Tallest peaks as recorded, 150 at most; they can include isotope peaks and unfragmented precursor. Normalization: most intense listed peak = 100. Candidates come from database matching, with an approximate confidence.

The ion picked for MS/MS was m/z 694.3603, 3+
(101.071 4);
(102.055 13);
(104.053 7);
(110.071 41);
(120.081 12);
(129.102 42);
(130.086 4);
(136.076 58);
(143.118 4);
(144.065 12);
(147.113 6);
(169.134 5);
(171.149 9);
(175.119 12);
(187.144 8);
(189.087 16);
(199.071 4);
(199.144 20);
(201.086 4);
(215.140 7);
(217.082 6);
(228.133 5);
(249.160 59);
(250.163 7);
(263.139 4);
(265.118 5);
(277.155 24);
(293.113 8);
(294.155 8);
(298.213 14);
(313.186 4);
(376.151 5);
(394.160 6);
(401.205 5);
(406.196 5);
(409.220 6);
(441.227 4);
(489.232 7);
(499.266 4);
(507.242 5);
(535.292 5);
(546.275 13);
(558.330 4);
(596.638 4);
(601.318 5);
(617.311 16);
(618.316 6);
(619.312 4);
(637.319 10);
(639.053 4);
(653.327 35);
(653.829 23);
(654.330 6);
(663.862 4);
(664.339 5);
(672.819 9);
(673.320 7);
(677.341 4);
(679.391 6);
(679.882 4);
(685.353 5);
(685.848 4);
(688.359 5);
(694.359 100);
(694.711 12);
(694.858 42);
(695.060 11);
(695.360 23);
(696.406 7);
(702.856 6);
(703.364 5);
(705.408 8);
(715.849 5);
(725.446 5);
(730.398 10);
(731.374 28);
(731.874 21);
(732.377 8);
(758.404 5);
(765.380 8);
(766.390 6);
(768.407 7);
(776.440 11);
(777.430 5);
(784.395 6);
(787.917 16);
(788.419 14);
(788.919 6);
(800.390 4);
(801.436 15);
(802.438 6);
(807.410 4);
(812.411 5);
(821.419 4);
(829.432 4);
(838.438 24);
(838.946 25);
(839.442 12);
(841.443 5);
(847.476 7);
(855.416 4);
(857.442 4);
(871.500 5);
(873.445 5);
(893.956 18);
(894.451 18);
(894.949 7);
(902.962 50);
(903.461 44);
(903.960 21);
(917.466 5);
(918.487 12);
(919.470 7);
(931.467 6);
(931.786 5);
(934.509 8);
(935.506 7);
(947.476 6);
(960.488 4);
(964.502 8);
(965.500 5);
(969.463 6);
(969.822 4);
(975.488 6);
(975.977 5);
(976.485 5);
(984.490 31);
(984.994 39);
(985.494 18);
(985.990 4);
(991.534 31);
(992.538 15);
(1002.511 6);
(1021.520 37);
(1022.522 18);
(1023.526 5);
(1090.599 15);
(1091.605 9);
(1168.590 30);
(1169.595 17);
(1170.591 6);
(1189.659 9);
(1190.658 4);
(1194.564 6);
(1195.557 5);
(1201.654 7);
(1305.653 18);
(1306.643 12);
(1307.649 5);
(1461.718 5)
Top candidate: IYETIGVHFGYAIAHYAR (prob. 0.99)
PTMs: none; Chemical formula: C99H141N25O25; Monoisotopic mass: 2080.0530 Da; Precursor mass error: +2.9 ppm; Matched intensity: 64%; Cleavages seen: 16 of 17; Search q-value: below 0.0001; Taxon: Akkermansia muciniphila; Residues the ladder does not order: Y16-A17
Interpreted peaks: 102.055 imm. E, 110.071 imm. H, 120.081 imm. F, 136.076 imm. Y, 175.119 y1, 187.144 internal-TI-CO, 215.140 internal-TI, 249.160 a2, 250.163 a2 isotope, 265.118 internal-YE-CO, 277.155 b2, 293.113 internal-YE, 294.155 internal-GVH, 376.151 internal-YET-H2O, 394.160 internal-YET, 401.205 internal-ETIG, 406.196 b3, 409.220 y3, 441.227 internal-GVHF, 489.232 b4-H2O, 507.242 b4, 546.275 y4, 617.311 y5, 618.316 y5 isotope, 653.327 y11++, 653.829 y11++ isotope, 654.330 y11++ 2nd isotope, 677.341 b6, 688.359 prec-H2O+++, 694.359 prec+++, 702.856 y12++, 703.364 y12++ isotope, 730.398 y6, 731.374 y13++, 731.874 y13++ isotope, 732.377 y13++ 2nd isotope, 758.404 b7-H2O, 768.407 b14++, 787.917 y14++, 788.419 y14++ isotope, 788.919 y14++ 2nd isotope, 801.436 y7, 802.438 y7 isotope, 829.432 y15-H2O++, 838.438 y15++, 838.946 y15++ isotope, 839.442 y15++ 2nd isotope, 893.956 y16-H2O++, 894.451 y16-H2O++ isotope, 894.949 y16-H2O++ 2nd isotope, 902.962 y16++, 903.461 y16++ isotope, 903.960 y16++ 2nd isotope, 947.476 y8-NH3, 964.502 y8, 965.500 y8 isotope, 975.488 y17-H2O++, 975.977 y17-NH3++, 976.485 y17-NH3++ isotope, 984.490 y17++, 984.994 y17++ isotope, 985.494 y17++ 2nd isotope, 985.990 y17++ 3rd isotope, 1021.520 y9, 1022.522 y9 isotope, 1023.526 y9 2nd isotope, 1168.590 y10, 1169.595 y10 isotope, 1170.591 y10 2nd isotope, 1305.653 y11, 1461.718 y13

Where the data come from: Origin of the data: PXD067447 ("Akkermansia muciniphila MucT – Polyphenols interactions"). Organism: Akkermansia muciniphila ATCC BAA-835. Conditions of this sample: strain: MucT (ATCC BAA-835); material: cells; medium: basal medium; treatment: vehicle control; time: 21 h. Protease used: trypsin. Acquisition: HCD on Orbitrap Exploris 480.